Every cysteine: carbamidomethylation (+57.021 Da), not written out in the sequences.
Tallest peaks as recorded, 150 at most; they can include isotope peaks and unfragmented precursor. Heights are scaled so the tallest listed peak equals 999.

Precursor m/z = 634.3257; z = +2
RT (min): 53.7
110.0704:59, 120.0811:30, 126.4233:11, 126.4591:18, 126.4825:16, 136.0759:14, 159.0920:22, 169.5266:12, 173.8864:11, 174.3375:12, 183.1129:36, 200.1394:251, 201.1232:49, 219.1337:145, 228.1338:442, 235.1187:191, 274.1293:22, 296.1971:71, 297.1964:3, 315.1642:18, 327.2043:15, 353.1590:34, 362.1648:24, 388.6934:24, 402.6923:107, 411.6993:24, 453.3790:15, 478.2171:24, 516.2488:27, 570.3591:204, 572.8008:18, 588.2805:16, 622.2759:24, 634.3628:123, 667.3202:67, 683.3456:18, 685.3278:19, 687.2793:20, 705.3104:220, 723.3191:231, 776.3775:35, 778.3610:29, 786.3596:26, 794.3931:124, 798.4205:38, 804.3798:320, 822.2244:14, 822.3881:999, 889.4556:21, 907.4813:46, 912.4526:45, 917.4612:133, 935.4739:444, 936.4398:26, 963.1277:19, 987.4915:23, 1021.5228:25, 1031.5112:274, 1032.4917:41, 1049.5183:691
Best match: HPGWSGTVINIS
Confidence: 0.99
Other candidates: n/a
Modifications: none | Theoretical neutral mass: 1266.6357 Da | Error: +0.9 ppm | Matched intensity: 83% | Bond coverage: 7 of 11 | From protein: Uncharacterized protein (SMACR_06851, A0A8S8ZPC3) | Specificity: one end was not made by the enzyme
Interpreted peaks: Imm-H (110.0704) | Imm-W (159.0920) | internal IN-CO (200.1394) | y2-H2O (201.1232) | y2 (219.1337) | internal IN (228.1338) | b2 (235.1187) | b3-H2O (274.1293) | y3-H2O (315.1642) | internal VIN (327.2043) | b7-H2O++ (353.1590) | b7++ (362.1648) | b8-H2O++ (402.6923) | b8++ (411.6993) | b4 (478.2171) | b10-H2O++ (516.2488) | b11-H2O++ (572.8008) | b6 (622.2759) | b7-H2O (705.3104) | b7 (723.3191) | a8 (794.3931) | b8-H2O (804.3798) | b8 (822.3881) | a9 (907.4813) | b9-H2O (917.4612) | b9 (935.4739) | a10 (1021.5228) | b10-H2O (1031.5112) | b10-NH3 (1032.4917) | b10 (1049.5183)

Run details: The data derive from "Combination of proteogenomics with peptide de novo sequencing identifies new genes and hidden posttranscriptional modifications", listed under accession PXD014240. The biological material was derived from Sordaria macrospora. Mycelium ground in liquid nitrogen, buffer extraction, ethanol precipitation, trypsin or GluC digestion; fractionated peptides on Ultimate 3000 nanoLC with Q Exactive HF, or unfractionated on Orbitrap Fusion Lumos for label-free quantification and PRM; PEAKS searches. Sample details: strain: R19027 (wild type); genotype: wild type; genome: PRJNA391581; material: mycelium; time: 7 days; medium: BMM liquid medium; method: trypsin digestion, pH 8. Cleaved with trypsin.